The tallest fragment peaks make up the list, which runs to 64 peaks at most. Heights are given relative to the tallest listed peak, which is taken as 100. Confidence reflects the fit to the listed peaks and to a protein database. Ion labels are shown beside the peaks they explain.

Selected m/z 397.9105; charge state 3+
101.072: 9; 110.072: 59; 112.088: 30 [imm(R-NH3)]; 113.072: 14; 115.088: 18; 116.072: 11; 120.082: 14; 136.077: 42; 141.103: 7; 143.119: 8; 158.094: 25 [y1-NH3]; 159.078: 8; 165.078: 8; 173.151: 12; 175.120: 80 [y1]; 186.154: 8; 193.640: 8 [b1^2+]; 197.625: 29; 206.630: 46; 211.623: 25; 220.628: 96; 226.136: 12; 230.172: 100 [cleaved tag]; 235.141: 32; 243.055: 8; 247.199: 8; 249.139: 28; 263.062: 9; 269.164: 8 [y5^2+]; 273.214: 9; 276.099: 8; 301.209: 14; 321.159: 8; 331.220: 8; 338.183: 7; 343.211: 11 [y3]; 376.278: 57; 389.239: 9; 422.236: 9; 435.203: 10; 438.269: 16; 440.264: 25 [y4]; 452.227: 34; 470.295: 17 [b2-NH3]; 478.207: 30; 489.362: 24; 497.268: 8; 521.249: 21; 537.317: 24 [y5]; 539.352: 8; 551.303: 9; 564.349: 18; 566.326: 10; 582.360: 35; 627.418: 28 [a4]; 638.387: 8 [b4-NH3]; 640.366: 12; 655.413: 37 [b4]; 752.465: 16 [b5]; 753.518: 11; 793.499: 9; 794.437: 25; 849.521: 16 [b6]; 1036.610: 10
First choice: [+229.1629]-RTPAPPPAR [0.99]
PTMs: a TMT 6/10/11-plex tag on the N-terminus
Elemental formula: C50[13C]4H91N16[15N]O13
Monoisotopic mass: 1190.7087 Da
Cleavages seen: 5 of 8
Protein: Dickkopf N-terminal cysteine-rich domain-containing protein (H16_A1476, Q0KBL0)
Organism: Cupriavidus necator
Measured neutral mass: 1190.710 Da
Residues the ladder does not order: T2-A4, P7-A8

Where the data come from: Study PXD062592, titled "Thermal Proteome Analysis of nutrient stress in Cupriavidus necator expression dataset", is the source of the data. Organism(s): Cupriavidus necator H16. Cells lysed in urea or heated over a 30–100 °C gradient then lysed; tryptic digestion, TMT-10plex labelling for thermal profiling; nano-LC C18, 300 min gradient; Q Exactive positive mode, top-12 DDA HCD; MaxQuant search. Conditions of this sample: strain: H16; material: cells. Cleaved with trypsin. Mass spectrometer used: Q Exactive. Peaks come from MaxQuant's processed lists, in which most multiply charged fragments are given as 1+.